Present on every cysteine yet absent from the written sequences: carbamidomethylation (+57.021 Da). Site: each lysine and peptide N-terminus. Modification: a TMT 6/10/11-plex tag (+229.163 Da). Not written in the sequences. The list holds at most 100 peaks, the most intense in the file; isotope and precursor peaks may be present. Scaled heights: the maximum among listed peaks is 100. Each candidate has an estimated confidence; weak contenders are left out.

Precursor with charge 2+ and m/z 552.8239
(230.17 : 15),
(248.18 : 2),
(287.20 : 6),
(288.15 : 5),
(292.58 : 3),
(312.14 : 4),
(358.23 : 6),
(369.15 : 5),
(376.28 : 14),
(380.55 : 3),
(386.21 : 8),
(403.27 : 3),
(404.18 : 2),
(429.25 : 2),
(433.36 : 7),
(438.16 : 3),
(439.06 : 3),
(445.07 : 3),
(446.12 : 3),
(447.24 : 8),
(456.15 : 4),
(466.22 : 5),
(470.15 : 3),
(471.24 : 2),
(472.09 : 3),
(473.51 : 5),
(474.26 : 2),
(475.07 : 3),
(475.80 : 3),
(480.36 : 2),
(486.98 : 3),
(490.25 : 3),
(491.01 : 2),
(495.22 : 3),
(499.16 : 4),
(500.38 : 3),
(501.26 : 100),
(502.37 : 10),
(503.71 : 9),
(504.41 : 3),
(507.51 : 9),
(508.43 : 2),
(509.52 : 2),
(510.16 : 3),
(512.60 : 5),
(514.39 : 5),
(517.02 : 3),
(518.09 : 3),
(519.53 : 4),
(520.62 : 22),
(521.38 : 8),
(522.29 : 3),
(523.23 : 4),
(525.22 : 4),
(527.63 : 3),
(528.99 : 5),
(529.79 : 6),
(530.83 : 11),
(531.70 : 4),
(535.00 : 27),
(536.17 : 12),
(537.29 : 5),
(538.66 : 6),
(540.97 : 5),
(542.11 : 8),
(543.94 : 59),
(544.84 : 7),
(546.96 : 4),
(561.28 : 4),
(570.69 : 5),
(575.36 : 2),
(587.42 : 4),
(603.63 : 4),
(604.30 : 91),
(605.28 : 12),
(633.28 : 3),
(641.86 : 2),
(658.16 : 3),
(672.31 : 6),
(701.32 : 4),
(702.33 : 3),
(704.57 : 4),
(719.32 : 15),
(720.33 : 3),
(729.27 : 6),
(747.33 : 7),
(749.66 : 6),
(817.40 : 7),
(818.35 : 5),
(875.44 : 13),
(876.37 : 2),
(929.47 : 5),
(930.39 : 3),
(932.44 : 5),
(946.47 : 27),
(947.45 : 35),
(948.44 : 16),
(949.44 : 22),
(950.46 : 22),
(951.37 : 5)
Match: GVDGNGK
Reliability: probable
Modifications: only the fixed ones | Calculated mass: 1103.6341 Da | Matched intensity: 39% | Bond coverage: 5 of 6 | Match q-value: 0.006 | Observed mass: 1103.633 Da | Order not shown by the fragments: G4-N5
Marked peaks:
376.28,y1
433.36,y2
604.30,y4
719.32,y5
287.20,b1
386.21,b2
501.26,b3
672.31,b5
729.27,b6
543.94,p-H2O++
502.37,b3 isotope
605.28,y4 isotope
720.33,y5 isotope

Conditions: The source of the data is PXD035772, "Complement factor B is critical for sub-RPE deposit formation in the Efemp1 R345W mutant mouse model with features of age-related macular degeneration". Species sampled: Mus musculus. Whole eyes minus lens; reduction, alkylation, ethanol-chloroform precipitation, trypsin digestion, TMT11 labelling, pooled, high-pH reversed-phase fractionation into 12 fractions, SPS-MS3 on Orbitrap Fusion Lumos. Protease for the digest: trypsin. MS instrument: Orbitrap Fusion Lumos | fragmentation: CID. Fragment tolerance: 0.5 m/z.